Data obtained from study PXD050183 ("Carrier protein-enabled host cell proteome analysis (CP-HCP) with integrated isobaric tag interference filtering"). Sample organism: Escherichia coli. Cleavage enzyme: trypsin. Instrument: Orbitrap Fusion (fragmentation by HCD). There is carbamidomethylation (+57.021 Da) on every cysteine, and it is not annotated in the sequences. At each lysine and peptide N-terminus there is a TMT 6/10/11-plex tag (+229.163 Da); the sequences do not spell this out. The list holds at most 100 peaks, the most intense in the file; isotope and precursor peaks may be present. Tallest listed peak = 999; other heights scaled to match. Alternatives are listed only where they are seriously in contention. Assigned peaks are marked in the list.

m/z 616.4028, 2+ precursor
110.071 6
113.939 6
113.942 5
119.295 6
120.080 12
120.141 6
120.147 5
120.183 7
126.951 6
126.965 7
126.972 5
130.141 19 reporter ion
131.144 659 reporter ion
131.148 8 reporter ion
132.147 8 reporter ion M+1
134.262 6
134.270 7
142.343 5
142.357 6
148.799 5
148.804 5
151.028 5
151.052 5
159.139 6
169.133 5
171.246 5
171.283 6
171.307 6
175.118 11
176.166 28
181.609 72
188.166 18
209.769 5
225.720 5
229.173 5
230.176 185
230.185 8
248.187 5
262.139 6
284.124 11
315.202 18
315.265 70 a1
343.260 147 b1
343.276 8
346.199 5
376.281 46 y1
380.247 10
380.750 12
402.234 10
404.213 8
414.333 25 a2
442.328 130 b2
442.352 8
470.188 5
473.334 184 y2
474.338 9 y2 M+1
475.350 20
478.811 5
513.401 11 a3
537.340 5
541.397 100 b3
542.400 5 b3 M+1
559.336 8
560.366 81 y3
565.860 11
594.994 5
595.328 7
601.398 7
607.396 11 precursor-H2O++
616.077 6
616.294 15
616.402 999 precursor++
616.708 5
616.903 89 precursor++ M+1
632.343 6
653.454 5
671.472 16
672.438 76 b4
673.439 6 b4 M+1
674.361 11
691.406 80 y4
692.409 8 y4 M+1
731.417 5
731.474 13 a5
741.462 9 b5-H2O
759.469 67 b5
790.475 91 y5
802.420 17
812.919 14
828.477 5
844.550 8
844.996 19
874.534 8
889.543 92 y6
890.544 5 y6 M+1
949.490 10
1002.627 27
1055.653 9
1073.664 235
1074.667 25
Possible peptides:
1) LVVMSPK - very high
PTMs: only the fixed ones
Molecular formula: C51[13C]8H104N10[15N]2O13S
Calculated mass: 1230.7776 Da
Matched intensity: 73%
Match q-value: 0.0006
Taxon: Escherichia coli
Measured neutral mass: 1230.791 Da
Termini: one end was not made by the enzyme
Residues whose order the peaks leave open: none